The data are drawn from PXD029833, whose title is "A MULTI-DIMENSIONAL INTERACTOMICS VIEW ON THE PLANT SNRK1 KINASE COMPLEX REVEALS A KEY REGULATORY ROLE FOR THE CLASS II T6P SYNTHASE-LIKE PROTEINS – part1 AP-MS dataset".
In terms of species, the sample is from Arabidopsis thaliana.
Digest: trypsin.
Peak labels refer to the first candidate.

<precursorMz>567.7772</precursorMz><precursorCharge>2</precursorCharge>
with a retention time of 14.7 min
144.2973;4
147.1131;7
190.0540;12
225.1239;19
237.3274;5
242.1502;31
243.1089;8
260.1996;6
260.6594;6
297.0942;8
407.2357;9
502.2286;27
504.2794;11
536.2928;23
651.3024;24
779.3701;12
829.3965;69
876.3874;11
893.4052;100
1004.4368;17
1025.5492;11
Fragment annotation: {"147.1131": "y1+", "260.1996": "y2+", "407.2357": "y3+", "651.3024": "y5+", "893.4052": "y7+", "242.1502": "b2+", "1004.4368": "y8-NH3+", "502.2286": "y8-H2O++", "225.1239": "b2-NH3+", "243.1089": "QN internal"}
ID: IQNQDEM[Oxidation]LK
Confidence: 50%
Alternative assignments: IQNQDEM[Oxidation]IK 50%
I/L variants: identical fragment masses.
Observed mass: 1133.540 Da